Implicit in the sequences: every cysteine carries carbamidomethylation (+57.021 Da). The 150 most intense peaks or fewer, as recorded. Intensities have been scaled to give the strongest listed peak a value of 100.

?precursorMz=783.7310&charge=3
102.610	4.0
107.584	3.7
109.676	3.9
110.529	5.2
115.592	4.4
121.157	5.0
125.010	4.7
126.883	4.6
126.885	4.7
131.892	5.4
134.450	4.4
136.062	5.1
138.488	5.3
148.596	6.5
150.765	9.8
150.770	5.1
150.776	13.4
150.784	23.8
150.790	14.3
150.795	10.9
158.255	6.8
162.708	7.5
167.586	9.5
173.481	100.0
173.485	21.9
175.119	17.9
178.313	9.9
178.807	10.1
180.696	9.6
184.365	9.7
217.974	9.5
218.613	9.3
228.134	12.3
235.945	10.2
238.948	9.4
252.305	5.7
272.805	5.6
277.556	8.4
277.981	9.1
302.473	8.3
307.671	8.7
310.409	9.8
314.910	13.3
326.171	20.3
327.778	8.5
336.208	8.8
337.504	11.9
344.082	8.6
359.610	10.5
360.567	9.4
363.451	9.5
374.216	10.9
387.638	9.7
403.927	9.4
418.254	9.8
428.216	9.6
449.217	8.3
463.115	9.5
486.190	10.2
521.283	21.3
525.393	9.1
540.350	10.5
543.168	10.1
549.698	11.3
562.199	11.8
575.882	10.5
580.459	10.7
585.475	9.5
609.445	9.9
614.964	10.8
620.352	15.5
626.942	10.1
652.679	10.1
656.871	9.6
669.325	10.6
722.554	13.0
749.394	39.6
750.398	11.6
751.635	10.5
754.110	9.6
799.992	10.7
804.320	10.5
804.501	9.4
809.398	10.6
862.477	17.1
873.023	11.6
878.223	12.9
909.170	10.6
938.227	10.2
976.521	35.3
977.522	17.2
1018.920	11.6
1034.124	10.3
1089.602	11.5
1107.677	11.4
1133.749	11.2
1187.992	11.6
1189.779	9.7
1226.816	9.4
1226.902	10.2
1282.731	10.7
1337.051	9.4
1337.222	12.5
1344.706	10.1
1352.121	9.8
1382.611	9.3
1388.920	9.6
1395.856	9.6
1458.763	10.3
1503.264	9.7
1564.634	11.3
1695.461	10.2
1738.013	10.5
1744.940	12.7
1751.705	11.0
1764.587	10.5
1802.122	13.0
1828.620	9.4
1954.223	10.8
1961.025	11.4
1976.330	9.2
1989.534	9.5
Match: SSM(ox)GQDISPIDLLNIEVFAQR
Reliability: highly likely
Mods: oxidation on M3
Theoretical neutral mass: 2348.1682 Da
Bond coverage: 8 of 20
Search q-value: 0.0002
Protein match: Nucleolar protein 56 (CHLRE_12g525200v5, A0A2K3D4E7)
Precursor neutral mass: 2348.171 Da
Stretches of unproven order: S1-L12, A19-Q20
Annotation: y(1) (175.119), y(3) (374.216), y(4) (521.283), y(5) (620.352), y(6) (749.394), y(6) M+1 (750.398), b(8)-H2O (804.320), y(7) (862.477), y(8) (976.521), y(8) M+1 (977.522), y(9) (1089.602)

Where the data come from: The biological source of the sample is Chlamydomonas reinhardtii. Recorded for this sample: material: soluble secretome of mating gametes; extract: SDS-PAGE gel slice, tryptic digest. For digestion, trypsin was used. Recorded with HCD fragmentation (instrument: Orbitrap Fusion).